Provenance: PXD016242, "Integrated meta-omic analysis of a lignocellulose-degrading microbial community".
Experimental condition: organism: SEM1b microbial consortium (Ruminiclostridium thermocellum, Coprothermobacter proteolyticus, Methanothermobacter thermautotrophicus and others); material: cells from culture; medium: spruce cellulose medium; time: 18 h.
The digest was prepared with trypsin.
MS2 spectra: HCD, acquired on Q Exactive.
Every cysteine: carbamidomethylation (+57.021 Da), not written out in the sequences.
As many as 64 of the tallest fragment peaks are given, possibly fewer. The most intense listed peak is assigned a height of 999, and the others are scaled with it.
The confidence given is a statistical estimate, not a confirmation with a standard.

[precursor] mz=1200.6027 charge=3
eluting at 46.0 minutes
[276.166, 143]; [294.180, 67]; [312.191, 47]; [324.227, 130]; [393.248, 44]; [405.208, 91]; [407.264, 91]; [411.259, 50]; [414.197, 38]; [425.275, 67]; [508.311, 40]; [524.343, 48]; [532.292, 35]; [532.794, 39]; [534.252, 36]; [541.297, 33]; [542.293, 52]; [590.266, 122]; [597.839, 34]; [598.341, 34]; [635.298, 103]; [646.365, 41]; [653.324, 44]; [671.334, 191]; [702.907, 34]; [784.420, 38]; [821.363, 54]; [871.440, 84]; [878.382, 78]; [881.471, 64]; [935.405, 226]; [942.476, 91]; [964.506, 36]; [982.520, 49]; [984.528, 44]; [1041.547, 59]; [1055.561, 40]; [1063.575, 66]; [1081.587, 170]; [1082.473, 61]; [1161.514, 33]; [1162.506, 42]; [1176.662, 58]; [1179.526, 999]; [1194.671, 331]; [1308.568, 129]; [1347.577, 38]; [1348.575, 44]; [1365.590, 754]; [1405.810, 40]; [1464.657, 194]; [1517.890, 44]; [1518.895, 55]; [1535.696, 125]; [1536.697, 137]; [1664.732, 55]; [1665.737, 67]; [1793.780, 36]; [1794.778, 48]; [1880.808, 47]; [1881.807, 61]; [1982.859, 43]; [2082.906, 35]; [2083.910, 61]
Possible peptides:
- LANDKEPLTVLPLLTTSEEAVGEPFGGGETEETR - 99%
Modified residues: none | Formula: C156H251N39O58 | Monoisotopic mass: 3598.7890 Da | Bond coverage: 26 of 33 | Protein match: ABC-type uncharacterized transport system (Cthe_2708, A3DIX8) | Position in protein: 331-364 | Organism: Acetivibrio thermocellus | Order not shown by the fragments: L1-D4, P7-L8, G28-E29, T33-R34
Peaks accounted for:
276.17,y2
294.18,internal PLT-H2O
312.19,internal PLT
324.23,internal LPL
405.21,y3
411.26,internal PLTV
414.20,b4
425.28,internal PLLT
524.34,internal PLTVL
532.29,b10-H2O(2+)
532.79,b10-H2O(2+) M+1
534.25,y4
541.30,b10(2+)
542.29,b5
590.27,y11(2+)
597.84,b11(2+)
598.34,b11(2+) M+1
635.30,y5
646.37,b12(2+)
653.32,b6-H2O
671.33,b6
702.91,b13(2+)
821.36,y7
878.38,y8
881.47,b8
935.41,y9
964.51,b9-H2O
982.52,b9
1063.58,b10-H2O
1081.59,b10
1082.47,y10
1161.51,y11-H2O
1162.51,y11-NH3
1176.66,b11-H2O
1179.53,y11
1194.67,b11
1308.57,y12
1347.58,y13-H2O
1348.58,y13-NH3
1365.59,y13
1464.66,y14
1517.89,b14
1518.90,b14 M+1
1535.70,y15
1536.70,y15 M+1
1664.73,y16
1665.74,y16 M+1
1793.78,y17
1794.78,y17 M+1
1880.81,y18
1881.81,y18 M+1
2082.91,y20
2083.91,y20 M+1